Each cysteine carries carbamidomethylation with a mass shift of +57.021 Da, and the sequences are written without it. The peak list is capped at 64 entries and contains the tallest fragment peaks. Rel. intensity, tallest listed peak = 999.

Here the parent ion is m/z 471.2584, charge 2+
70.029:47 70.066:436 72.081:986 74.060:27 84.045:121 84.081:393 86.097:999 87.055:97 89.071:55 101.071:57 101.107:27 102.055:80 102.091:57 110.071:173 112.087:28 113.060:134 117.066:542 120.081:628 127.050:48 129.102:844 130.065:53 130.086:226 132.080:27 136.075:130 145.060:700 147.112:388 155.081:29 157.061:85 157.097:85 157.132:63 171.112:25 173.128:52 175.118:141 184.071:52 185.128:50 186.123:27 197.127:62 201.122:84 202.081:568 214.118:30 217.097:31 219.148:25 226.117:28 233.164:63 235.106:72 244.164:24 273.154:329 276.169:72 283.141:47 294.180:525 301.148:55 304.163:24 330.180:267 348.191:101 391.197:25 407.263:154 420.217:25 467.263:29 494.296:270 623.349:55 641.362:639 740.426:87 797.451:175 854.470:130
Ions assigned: 147.112 (y1 +K) | 294.180 (y2 +F) | 407.263 (y3 +L) | 494.296 (y4 +S) | 641.362 (y5 +F) | 740.426 (y6 +V) | 797.451 (y7 +G) | 854.470 (y8 +G) | 145.060 (b2 +SG) | 202.081 (b3 +G) | 301.148 (b4 +V) | 129.102 (y1-H2O) | 130.086 (y1-NH3) | 276.169 (y2-H2O) | 623.349 (y5-H2O) | 127.050 (b2-H2O) | 184.071 (b3-H2O) | 283.141 (b4-H2O) | 117.066 (a2) | 273.154 (a4) | 157.097 (internal GV) | 173.128 (internal SL-CO) | 201.122 (internal SL) | 214.118 (internal GGV) | 217.097 (internal FS-H2O) | 235.106 (internal FS) | 304.163 (internal GVF) | 330.180 (internal FSL-H2O) | 348.191 (internal FSL) | 391.197 (internal GVFS) | 72.081 (immonium V) | 84.081 (immonium K-NH3) | 86.097 (immonium L/I) | 101.107 (immonium K) | 120.081 (immonium F)
What it could be: {"SGGVFSLFK": "99%"}
PTMs: none; Theoretical neutral mass: 940.5018 Da; Precursor error: +0.5 ppm; Cleavages seen: 8 of 8; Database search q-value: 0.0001; Protein: AAEL005856-PA (AaeL_AAEL005856, A0A1S4FBT9); Position in protein: 303-311; Observed mass: 940.502 Da; Residues whose order the peaks leave open: none

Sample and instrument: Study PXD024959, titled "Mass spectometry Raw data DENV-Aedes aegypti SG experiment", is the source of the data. Species in the dataset: Aedes aegypti and Dengue virus. The protease used was trypsin.